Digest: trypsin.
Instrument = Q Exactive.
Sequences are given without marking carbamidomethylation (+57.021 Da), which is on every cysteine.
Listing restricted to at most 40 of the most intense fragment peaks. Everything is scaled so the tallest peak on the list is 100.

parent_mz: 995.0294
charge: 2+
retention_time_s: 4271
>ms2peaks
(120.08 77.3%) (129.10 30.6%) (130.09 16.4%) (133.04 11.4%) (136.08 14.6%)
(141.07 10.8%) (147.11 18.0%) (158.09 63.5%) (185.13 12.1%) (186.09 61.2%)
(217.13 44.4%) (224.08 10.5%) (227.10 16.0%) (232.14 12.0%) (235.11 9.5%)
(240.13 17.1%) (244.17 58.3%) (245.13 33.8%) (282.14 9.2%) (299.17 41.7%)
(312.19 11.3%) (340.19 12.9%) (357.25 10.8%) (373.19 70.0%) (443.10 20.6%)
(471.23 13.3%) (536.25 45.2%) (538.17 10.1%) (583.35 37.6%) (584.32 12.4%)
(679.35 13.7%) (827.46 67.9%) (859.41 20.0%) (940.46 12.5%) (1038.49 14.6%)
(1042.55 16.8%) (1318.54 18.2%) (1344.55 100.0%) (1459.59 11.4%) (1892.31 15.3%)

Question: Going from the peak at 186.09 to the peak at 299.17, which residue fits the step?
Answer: It works out to 113.08, which fits leucine or isoleucine (L/I) (residue mass 113.08).

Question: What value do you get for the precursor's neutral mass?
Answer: The value is 1988.044 Da, the product of (m/z − 1.00728) and 2.

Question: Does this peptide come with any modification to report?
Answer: No reportable modification.

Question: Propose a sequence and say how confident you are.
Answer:
  NAIPFQYISQPFPELPK, probability 99%

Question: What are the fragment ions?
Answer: [(147.11, "y1+ +K"), (244.17, "y2+ +P"), (357.25, "y3+ +L"), (583.35, "y5+ +PE"), (827.46, "y7+ +PF"), (186.09, "b2+ +NA"), (299.17, "b3+ +I"), (129.10, "y1-H2O+"), (130.09, "y1-NH3+"), (282.14, "b3-NH3+"), (158.09, "a2+"), (185.13, "AI internal"), (217.13, "PF-CO internal"), (227.10, "PE internal"), (245.13, "PF internal"), (340.19, "PEL internal"), (373.19, "PFQ internal"), (471.23, "PFPE internal"), (536.25, "PFQY internal"), (120.08, "immonium F"), (136.08, "immonium Y")]

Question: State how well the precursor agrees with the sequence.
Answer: Since the calculated m/z is 995.0277, the error works out to +1.8 ppm.

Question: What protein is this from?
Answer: RNB domain-containing ribonuclease (FUT82_16310, A0AAE6IW06, Treponema phagedenis), residues 436 to 452 (not unique: other genes encoding it, 1).

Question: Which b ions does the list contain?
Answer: b2 and b3.

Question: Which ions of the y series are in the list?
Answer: y1, y2, y3, y5 and y7.